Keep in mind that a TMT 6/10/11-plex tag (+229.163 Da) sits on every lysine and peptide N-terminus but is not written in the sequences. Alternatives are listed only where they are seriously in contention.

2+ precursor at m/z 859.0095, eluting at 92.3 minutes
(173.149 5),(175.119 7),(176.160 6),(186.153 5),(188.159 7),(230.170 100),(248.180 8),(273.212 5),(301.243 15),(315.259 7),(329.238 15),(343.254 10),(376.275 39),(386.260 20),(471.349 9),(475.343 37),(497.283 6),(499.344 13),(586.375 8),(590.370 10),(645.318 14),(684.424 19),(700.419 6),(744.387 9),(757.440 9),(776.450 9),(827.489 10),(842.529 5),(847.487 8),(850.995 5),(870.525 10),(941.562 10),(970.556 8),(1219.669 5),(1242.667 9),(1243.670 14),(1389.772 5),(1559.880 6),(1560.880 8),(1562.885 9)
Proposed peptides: {"VGISNGLAWDVK": "very strong"}
Mods: only the fixed ones; Molecular formula: C73[13C]8H131N17[15N]2O21; Calculated mass: 1715.9976 Da; Mass error: +4.0 ppm; Matched intensity: 68%; Bonds covered: 11 of 11; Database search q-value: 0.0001; Species: Drosophila melanogaster; Order not fixed by the main ion series: none
Ion assignments: 230.170 tag ion, 376.275 y1, 475.343 y2, 386.260 b2, 301.243 a1, 329.238 b1, 1243.670 b10 13C, 499.344 b3, 941.562 b8, 590.370 y3, 870.525 b7, 471.349 a3, 1242.667 b10, 776.450 y4, 757.440 b6, 847.487 y5, 586.375 b4, 700.419 b5, 842.529 a7

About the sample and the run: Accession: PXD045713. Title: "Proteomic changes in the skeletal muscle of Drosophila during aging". Origin (species): Drosophila melanogaster. Proteins were cut into peptides with trypsin. Mass spectrometer: Orbitrap Fusion. Fragmentation method: HCD.